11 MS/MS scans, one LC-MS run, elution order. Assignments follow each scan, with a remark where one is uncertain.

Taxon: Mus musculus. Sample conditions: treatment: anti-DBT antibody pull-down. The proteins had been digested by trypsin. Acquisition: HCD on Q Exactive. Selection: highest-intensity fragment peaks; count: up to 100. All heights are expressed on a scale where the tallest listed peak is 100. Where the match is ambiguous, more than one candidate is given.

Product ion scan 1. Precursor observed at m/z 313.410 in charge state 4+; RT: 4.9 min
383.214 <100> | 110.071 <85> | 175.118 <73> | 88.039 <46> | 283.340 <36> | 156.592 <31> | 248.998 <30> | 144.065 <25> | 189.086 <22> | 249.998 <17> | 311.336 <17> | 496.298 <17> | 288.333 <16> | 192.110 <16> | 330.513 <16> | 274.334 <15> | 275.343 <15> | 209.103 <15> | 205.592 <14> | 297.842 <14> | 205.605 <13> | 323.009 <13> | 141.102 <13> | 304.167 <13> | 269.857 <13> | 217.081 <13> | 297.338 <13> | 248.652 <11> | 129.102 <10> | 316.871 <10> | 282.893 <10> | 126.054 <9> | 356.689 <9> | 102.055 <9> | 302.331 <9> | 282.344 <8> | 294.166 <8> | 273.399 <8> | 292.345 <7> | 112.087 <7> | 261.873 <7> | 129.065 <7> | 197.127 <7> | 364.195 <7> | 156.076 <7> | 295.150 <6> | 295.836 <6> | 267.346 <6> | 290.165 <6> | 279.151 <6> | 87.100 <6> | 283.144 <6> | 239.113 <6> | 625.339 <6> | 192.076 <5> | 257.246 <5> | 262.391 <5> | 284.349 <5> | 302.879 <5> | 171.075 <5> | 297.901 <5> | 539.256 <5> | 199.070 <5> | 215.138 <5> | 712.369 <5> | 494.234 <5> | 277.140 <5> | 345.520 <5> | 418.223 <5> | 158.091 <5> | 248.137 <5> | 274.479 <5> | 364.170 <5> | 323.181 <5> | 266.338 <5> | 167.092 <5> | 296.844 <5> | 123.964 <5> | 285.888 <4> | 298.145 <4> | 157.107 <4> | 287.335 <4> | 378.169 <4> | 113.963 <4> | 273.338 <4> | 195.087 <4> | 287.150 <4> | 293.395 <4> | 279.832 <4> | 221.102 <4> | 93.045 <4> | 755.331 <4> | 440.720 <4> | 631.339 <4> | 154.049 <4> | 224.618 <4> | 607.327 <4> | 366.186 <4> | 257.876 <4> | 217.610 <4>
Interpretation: DTHK(cam)SEIAHR
Certainty: 50%
Other contenders: DTH(cam)KSEIAHR (prob. 20%)
Positional isomers that this scan does not fully resolve.
Labelled peaks (top candidate): 383.21 y_3; 110.07 immonium H; 175.12 y_1; 88.04 a_1; 156.59 y_2++; 189.09 a_2; 496.30 y_4; 192.11 y_3++; 209.10 internal-AH; 304.17 y_5-H2O++; 217.08 b_2; 248.65 y_4++; 356.69 y_6++; 102.06 immonium E; 294.17 y_2-H2O; 112.09 immonium R-NH3; 295.15 y_2-NH3; 239.11 internal-TH; 625.34 y_5; 539.26 b_4; 199.07 b_2-H2O; 712.37 y_6; 345.52 y_8+++; 158.09 y_1-NH3; 323.18 internal-HK(cam); 157.11 y_1-H2O; 378.17 b_6++; 221.10 internal-TH-H2O; 755.33 b_6; 607.33 y_5-H2O; 366.19 y_3-NH3

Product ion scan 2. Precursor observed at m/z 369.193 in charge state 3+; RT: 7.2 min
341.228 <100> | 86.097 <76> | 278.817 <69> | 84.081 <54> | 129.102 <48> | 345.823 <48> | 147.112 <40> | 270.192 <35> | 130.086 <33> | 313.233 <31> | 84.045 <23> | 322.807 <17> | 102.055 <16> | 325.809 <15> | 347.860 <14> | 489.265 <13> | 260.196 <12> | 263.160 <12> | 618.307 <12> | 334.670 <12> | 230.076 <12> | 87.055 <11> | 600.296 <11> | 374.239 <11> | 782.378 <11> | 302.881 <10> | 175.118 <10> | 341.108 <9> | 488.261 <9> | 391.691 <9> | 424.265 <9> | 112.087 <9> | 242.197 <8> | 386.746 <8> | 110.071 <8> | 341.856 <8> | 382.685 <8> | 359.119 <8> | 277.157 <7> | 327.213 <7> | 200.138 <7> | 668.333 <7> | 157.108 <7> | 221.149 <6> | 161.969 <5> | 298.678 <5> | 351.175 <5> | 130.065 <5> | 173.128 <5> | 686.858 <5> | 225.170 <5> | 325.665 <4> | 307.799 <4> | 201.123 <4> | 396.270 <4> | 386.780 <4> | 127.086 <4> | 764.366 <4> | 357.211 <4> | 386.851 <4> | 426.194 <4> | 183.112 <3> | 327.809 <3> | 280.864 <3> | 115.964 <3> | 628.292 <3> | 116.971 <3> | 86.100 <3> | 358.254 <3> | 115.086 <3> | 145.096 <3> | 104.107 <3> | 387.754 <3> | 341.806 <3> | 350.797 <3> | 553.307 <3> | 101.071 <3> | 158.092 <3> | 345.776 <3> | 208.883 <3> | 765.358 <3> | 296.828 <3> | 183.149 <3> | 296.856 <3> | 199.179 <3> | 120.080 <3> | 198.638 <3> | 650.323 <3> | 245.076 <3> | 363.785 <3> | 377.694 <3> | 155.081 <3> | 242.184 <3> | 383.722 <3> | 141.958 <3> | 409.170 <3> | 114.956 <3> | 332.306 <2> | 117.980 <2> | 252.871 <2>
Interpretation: RLAM(ox)EN(deam)NIK
Certainty: 95%
Labelled peaks: 341.23 b_3; 86.10 immonium L/I; 84.08 immonium K-NH3; 129.10 y_1-H2O; 147.11 y_1; 270.19 b_2; 130.09 y_1-NH3; 313.23 a_3; 84.05 immonium E-H2O; 102.06 immonium E; 347.86 prec-CH4SO+++; 489.27 y_4; 260.20 y_2; 618.31 y_5; 87.06 immonium N; 600.30 y_5-H2O; 374.24 y_3; 782.38 b_7-CH4SO; 341.11 internal-EN(deam)N-H2O; 488.26 b_4; 424.27 b_4-CH4SO; 112.09 immonium R-NH3; 242.20 a_2; 359.12 internal-EN(deam)N; 668.33 b_6-CH4SO; 127.09 b_2-NH3++; 357.21 y_3-NH3; 553.31 b_5-CH4SO; 242.18 y_2-H2O

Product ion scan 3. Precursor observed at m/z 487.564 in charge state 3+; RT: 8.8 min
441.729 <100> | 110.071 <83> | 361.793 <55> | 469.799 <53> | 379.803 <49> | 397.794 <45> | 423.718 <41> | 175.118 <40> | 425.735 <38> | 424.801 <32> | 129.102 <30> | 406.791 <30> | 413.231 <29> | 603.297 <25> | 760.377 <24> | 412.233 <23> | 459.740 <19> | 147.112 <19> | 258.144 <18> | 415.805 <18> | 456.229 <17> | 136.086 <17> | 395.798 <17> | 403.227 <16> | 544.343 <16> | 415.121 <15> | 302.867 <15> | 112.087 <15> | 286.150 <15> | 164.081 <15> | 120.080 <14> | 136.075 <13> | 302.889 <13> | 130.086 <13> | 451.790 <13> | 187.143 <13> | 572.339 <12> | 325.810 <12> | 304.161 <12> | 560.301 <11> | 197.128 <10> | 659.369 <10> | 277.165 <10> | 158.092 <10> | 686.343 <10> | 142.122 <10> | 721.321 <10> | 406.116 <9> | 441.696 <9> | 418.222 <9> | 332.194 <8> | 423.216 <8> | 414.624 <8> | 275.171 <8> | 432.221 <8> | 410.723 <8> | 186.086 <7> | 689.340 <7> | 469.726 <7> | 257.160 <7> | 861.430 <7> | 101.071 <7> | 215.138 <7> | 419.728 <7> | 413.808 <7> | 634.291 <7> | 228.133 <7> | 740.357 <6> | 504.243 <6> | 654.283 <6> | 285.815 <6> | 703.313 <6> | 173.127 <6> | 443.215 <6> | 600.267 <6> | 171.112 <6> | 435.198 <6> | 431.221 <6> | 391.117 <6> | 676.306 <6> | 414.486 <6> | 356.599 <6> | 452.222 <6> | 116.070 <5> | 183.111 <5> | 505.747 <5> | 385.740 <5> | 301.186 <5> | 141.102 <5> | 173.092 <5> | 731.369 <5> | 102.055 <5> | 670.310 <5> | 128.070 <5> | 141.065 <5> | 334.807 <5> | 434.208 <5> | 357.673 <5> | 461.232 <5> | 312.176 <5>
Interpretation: (+26)-HLENNSHFGSHR
Certainty: 75%
Labelled peaks: 110.07 immonium H; 175.12 y_1; 603.30 y_5; 456.23 y_4; 136.09 a_1; 112.09 immonium R-NH3; 164.08 b_1; 120.08 immonium F; 277.17 b_2; 158.09 y_1-NH3; 721.32 b_6; 634.29 b_5; 740.36 y_6; 703.31 b_6-H2O; 102.06 immonium E; 312.18 y_2

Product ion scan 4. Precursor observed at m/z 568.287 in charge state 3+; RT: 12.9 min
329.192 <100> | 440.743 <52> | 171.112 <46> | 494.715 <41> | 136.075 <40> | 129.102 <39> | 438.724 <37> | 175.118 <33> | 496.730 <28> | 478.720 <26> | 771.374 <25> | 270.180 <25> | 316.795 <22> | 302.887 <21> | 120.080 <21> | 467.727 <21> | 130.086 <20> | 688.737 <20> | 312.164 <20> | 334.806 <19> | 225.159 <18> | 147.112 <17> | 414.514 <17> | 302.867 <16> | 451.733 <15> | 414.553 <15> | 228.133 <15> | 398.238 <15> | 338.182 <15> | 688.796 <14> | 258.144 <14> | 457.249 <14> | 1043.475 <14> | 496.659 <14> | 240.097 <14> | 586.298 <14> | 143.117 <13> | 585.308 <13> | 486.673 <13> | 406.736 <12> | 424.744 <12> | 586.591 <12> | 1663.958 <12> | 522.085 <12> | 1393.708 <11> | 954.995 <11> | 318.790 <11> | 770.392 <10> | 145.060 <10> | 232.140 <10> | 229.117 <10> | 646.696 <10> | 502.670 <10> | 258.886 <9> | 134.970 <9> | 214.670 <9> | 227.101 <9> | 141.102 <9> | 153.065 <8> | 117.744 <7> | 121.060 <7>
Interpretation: VAVVQYSGQGQ(deam)QQPGR
Certainty: 45%
Other contenders: VAVVQYSGQGQQ(deam)QPGR (prob. 25%); VAVVQYSGQ(deam)GQQQPGR (prob. 25%)
Positional isomers that this scan does not fully resolve.
Labelled peaks (top candidate): 329.19 y_3; 171.11 b_2; 136.08 immonium Y; 175.12 y_1; 771.37 y_7; 270.18 b_3; 312.16 y_3-NH3; 398.24 internal-AVVQ; 457.25 y_4; 1043.48 y_10; 143.12 a_2; 585.31 y_5; 232.14 y_2

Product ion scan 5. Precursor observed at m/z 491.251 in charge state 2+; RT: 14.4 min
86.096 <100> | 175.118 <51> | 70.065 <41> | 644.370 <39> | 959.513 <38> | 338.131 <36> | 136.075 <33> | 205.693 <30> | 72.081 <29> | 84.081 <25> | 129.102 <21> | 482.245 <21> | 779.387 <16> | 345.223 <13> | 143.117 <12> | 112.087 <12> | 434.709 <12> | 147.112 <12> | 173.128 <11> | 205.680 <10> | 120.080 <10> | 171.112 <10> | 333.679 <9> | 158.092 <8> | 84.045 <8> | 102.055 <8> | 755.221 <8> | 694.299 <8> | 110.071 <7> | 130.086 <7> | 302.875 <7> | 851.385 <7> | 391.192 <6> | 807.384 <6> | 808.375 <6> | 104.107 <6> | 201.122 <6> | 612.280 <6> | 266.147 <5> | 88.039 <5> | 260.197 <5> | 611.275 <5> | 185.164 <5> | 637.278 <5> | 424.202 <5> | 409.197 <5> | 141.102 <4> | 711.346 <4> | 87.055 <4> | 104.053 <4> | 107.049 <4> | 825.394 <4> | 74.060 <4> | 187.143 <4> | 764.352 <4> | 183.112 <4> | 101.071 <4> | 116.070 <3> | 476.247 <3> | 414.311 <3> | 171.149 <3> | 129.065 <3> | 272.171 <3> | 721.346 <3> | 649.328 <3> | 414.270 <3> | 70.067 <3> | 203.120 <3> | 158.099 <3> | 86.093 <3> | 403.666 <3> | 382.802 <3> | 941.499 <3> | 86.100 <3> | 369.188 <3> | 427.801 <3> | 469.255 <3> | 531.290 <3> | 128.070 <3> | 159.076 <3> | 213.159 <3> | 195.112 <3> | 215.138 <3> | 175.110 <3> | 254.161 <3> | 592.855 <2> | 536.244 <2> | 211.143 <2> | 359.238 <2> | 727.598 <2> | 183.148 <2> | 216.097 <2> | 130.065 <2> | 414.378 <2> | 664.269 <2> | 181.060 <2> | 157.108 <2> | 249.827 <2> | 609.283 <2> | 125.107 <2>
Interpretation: LSDIGEGIR + a sodium ion in place of a proton (+21.982 Da) (site open)
Certainty: 90%
Labelled peaks: 86.10 immonium L/I; 175.12 y_1; 644.37 y_6; 338.13 b_3; 482.25 prec-H2O++; 779.39 a_8; 345.22 y_3; 112.09 immonium R-NH3; 434.71 y_8++; 173.13 a_2; 158.09 y_1-NH3; 84.05 immonium E-H2O; 102.06 immonium E; 694.30 b_7; 851.39 y_8-NH3; 391.19 y_7++; 807.38 b_8; 201.12 b_2; 266.15 y_5++; 637.28 b_6; 764.35 y_7-NH3; 183.11 b_2-H2O; 531.29 y_5; 157.11 y_1-H2O; 609.28 a_6

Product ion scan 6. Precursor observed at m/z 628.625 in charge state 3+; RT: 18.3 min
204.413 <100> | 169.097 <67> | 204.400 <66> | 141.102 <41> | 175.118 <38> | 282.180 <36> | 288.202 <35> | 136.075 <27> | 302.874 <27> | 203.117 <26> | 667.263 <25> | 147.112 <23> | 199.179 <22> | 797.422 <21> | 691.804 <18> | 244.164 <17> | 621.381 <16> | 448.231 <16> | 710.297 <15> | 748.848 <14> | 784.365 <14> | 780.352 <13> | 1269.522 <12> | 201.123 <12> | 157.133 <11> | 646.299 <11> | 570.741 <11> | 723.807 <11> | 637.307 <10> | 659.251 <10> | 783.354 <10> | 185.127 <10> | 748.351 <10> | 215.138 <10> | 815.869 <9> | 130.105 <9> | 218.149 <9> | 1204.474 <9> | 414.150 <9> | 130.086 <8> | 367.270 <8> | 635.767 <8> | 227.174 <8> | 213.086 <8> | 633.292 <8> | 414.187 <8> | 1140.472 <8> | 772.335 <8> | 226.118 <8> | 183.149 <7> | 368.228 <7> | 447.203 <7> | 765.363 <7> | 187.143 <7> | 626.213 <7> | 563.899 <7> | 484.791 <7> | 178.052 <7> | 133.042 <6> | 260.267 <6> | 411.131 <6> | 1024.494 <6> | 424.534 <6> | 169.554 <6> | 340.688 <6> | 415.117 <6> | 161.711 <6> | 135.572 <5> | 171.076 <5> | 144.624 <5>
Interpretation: GVPALIENDQHM(ox)N(deam)C(cam)IR
Certainty: 95%
Labelled peaks: 175.12 y_1; 288.20 y_2; 667.26 y_10++; 691.80 y_11-CH4SO++; 448.23 y_3; 710.30 y_5; 748.85 y_12-CH4SO++ isotope; 780.35 y_12++; 1269.52 y_10-CH4SO; 646.30 y_5-CH4SO; 723.81 y_11++; 783.35 y_6-CH4SO; 748.35 y_12-CH4SO++; 815.87 y_13++; 1204.47 y_9; 133.04 immonium C(cam)

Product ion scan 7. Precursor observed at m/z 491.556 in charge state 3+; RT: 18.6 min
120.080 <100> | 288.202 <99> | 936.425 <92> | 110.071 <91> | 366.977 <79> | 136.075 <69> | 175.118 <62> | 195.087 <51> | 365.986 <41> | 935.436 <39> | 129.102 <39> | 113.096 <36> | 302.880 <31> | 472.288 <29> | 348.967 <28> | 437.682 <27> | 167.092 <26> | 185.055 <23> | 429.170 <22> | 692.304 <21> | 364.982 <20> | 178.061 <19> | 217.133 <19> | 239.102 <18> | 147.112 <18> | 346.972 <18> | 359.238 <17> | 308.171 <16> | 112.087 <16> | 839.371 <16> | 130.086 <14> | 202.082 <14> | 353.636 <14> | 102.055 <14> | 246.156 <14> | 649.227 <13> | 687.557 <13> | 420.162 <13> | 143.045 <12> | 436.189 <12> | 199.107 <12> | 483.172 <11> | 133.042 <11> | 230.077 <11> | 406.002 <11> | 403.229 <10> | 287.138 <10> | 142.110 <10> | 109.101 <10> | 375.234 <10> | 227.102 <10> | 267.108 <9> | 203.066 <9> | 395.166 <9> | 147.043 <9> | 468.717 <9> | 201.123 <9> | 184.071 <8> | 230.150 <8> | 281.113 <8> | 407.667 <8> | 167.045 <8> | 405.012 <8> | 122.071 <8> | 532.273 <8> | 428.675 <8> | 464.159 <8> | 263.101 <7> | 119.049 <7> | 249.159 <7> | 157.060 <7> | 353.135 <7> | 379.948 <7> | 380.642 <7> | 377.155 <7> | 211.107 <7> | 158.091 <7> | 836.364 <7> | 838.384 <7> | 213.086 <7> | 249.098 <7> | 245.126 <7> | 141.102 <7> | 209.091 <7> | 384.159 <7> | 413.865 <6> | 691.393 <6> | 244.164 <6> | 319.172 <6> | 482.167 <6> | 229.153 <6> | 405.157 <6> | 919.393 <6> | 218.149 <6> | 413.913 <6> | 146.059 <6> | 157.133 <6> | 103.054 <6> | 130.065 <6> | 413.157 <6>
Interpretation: NDLGHPFC(cam)EN(deam)LR
Certainty: 99%
Labelled peaks: 120.08 immonium F; 288.20 y_2; 936.43 y_7; 110.07 immonium H; 175.12 y_1; 692.30 y_5; 308.17 internal-LGH; 112.09 immonium R-NH3; 839.37 y_6; 202.08 a_2; 102.06 immonium E; 649.23 internal-PFC(cam)EN(deam); 133.04 immonium C(cam); 230.08 b_2; 403.23 y_3; 468.72 y_7++; 532.27 y_4; 158.09 y_1-NH3; 405.16 internal-PFC(cam); 919.39 y_7-NH3

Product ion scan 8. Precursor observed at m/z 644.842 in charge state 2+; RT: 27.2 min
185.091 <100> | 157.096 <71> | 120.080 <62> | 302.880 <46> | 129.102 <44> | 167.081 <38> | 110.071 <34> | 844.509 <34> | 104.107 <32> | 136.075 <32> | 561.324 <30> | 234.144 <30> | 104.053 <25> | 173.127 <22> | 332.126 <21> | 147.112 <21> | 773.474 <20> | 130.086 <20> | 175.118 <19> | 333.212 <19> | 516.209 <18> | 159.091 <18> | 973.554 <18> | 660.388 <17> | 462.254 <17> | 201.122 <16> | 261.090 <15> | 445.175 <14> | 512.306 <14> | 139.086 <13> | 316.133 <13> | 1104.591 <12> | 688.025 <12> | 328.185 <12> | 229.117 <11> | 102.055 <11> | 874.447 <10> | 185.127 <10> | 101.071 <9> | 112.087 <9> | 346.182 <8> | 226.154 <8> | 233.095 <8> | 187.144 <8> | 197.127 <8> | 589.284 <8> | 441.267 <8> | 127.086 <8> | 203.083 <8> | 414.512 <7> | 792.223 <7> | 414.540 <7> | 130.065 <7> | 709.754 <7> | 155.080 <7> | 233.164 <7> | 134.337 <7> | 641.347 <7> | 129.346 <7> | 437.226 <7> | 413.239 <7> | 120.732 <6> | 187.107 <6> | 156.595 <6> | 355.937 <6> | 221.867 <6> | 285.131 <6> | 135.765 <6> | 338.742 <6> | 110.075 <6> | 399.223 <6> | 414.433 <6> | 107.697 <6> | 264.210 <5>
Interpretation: (ac)-AAMEALVVEVSK
Certainty: 85%
Labelled peaks: 185.09 b_2; 157.10 a_2; 129.10 y_1-H2O; 167.08 b_2-H2O; 844.51 y_8; 561.32 y_5; 234.14 y_2; 104.05 immonium M; 332.13 internal-AME; 147.11 y_1; 773.47 y_7; 130.09 y_1-NH3; 333.21 y_3; 516.21 b_5; 973.55 y_9; 660.39 y_6; 462.25 y_4; 201.12 internal-VE-CO; 261.09 internal-ME; 445.18 b_4; 316.13 b_3; 1104.59 y_10; 328.19 internal-VVE; 229.12 internal-VE; 102.06 immonium E; 185.13 internal-AL; 233.10 internal-ME-CO; 441.27 internal-LVVE; 203.08 internal-AM; 413.24 internal-EALV; 187.11 internal-VS

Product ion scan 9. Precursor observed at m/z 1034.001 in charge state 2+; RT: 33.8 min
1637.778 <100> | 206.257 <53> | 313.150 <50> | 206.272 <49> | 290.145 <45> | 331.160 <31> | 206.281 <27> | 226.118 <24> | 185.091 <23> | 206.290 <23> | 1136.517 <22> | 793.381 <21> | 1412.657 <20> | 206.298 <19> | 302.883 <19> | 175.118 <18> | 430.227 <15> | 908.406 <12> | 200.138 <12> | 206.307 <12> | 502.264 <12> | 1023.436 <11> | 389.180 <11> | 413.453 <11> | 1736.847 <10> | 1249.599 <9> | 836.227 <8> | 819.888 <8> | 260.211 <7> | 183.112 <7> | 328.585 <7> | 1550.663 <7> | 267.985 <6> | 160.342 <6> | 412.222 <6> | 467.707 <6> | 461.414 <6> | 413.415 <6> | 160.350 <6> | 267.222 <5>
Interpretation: TTQVPQYILDDFIQN(deam)DR
Certainty: 95%
Labelled peaks: 1637.78 y_13; 313.15 b_3-H2O; 290.15 y_2; 331.16 b_3; 226.12 internal-PQ; 185.09 b_2-H2O; 1136.52 y_9; 793.38 y_6; 1412.66 y_11; 175.12 y_1; 430.23 b_4; 908.41 y_7; 502.26 internal-PQYI; 1023.44 y_8; 389.18 internal-PQY; 1736.85 y_14; 1249.60 y_10; 412.22 b_4-H2O

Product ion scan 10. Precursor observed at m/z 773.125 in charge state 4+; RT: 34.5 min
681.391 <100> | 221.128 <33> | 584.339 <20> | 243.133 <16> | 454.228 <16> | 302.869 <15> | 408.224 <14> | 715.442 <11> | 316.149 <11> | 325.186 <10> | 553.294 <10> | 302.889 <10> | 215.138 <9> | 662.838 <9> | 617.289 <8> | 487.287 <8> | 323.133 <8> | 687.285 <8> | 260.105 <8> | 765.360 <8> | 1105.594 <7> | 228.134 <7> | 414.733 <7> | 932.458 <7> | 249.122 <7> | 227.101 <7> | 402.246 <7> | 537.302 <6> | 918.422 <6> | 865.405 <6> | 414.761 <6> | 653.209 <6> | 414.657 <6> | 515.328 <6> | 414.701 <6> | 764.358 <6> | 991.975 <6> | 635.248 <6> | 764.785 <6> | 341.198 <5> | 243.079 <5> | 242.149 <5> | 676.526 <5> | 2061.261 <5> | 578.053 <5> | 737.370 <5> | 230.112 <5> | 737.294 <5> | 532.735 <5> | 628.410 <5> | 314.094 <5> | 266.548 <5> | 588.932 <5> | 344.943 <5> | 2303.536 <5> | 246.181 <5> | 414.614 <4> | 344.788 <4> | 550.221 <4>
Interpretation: TFPVQEYFLEDC(cam)IQM(ox)TQFIPPPKDK with an M+2 precursor
Certainty: 55%
Labelled peaks: 681.39 y_6; 221.13 a_2; 584.34 y_5; 454.23 internal-PVQE; 325.19 internal-PVQ; 617.29 internal-PVQEY; 487.29 y_4; 765.36 internal-PVQEYF isotope; 249.12 b_2; 865.41 b_7; 764.36 internal-PVQEYF; 341.20 y_6++

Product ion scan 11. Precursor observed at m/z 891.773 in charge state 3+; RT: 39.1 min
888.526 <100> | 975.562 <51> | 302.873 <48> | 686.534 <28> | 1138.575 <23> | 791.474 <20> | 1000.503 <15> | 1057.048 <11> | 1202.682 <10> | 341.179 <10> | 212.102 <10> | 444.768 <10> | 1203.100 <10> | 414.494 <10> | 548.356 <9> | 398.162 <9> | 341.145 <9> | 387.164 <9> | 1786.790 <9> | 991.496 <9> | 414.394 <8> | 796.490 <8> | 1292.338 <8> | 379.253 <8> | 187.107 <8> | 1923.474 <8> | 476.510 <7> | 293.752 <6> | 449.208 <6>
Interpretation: GPNEYIQEIEFENLSPGSVIIFR and a sodium ion in place of a proton (+21.982 Da), position not fixed by the fragments
Certainty: 40%
Labelled peaks: 888.53 y_8; 975.56 y_9; 1138.58 y_19++; 791.47 y_7; 1000.50 y_17++; 1057.05 y_18++; 1202.68 y_11; 341.18 internal-PGSV; 212.10 internal-PN; 444.77 y_8++; 1203.10 y_20++; 548.36 y_4; 398.16 b_4; 341.15 internal-PNE; 991.50 y_17-H2O++; 187.11 internal-SV